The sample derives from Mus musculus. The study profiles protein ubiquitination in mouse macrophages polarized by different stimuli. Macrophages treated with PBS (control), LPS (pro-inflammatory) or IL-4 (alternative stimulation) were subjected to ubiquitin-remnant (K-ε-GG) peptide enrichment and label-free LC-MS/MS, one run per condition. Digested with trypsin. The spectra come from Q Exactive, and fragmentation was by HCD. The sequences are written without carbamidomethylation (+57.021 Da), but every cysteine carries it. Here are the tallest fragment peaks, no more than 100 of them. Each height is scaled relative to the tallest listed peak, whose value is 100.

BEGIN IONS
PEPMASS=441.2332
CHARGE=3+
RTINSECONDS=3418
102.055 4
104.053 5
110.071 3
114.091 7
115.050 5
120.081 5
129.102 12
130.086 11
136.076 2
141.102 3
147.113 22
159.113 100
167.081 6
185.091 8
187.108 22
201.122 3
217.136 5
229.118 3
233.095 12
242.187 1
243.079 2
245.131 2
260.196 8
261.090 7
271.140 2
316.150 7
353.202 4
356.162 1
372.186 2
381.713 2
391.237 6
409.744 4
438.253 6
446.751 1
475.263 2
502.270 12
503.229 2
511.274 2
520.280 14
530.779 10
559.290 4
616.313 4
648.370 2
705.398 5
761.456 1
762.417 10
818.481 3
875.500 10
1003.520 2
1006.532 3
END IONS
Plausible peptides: {"SVEMLK[GG]EMIK": 0.99}
Chemical formula: C56H100N14O18S2
Share of listed intensity explained: 79%
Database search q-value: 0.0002
Observed mass: 1320.678 Da
Annotation:
147.113 → y1
260.196 → y2
391.237 → y3
520.280 → y4
762.417 → y5
381.713 → y5++
875.500 → y6
438.253 → y6++
1006.532 → y7
187.108 → b2
316.150 → b3
129.102 → y1-H2O
130.086 → y1-NH3
242.187 → y2-H2O
502.270 → y4-H2O
559.290 → y8-H2O++
159.113 → a2
201.122 → int(VE-CO)
217.136 → int(ML-CO)
229.118 → int(VE)
233.095 → int(EM-CO)
243.079 → int(EM-H2O)
245.131 → int(ML)
261.090 → int(EM)
372.186 → int(K[GG]E)
503.229 → int(K[GG]EM)
616.313 → int(EMLK[GG])
102.055 → immonium E
104.053 → immonium M